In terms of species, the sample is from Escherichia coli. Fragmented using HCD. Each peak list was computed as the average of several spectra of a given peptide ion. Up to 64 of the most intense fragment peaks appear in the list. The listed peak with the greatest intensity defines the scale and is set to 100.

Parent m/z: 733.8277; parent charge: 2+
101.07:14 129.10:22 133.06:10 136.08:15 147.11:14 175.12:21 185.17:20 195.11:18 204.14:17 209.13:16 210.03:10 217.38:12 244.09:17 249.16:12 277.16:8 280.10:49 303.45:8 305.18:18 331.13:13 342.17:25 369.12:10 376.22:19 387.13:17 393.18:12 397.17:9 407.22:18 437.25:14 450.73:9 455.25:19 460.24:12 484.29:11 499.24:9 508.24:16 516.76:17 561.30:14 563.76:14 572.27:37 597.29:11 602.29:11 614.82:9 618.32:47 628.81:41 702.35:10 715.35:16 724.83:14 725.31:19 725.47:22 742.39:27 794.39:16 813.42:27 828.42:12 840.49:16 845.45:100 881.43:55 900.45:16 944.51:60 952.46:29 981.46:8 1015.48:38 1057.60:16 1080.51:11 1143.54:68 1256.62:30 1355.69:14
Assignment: C[Pyro-carbamidomethyl]KDQASGNWYVR [99%]
PTMs: cyclised carbamidomethylation on C1; Monoisotopic mass: 1465.6408 Da; Explained intensity: 18%; Source protein: Fimbria adhesin EcpD (ecpD, P77694)
Peak labels:
101.07 14 imm(Q)
129.10 22 unassigned
133.06 10 unassigned
136.08 15 imm(Y)
147.11 14 unassigned
175.12 21 y1
185.17 20 unassigned
195.11 18 unassigned
204.14 17 unassigned
209.13 16 unassigned
210.03 10 unassigned
217.38 12 unassigned
244.09 17 unassigned
249.16 12 unassigned
277.16 8 unassigned
280.10 49 unassigned
303.45 8 unassigned
305.18 18 unassigned
331.13 13 unassigned
342.17 25 unassigned
369.12 10 b3-H2O
376.22 19 unassigned
387.13 17 b3
393.18 12 unassigned
397.17 9 unassigned
407.22 18 unassigned
437.25 14 y3
450.73 9 unassigned
455.25 19 unassigned
460.24 12 unassigned
484.29 11 unassigned
499.24 9 unassigned
508.24 16 unassigned
516.76 17 unassigned
561.30 14 unassigned
563.76 14 unassigned
572.27 37 unassigned
597.29 11 unassigned
602.29 11 unassigned
614.82 9 unassigned
618.32 47 unassigned
628.81 41 unassigned
702.35 10 unassigned
715.35 16 unassigned
724.83 14 precursor-H2O++
725.31 19 precursor-NH3++
725.47 22 unassigned
742.39 27 unassigned
794.39 16 y6
813.42 27 unassigned
828.42 12 unassigned
840.49 16 unassigned
845.45 100 unassigned
881.43 55 y7
900.45 16 unassigned
944.51 60 unassigned
952.46 29 y8
981.46 8 unassigned
1015.48 38 unassigned
1057.60 16 unassigned
1080.51 11 y9
1143.54 68 unassigned
1256.62 30 unassigned
1355.69 14 unassigned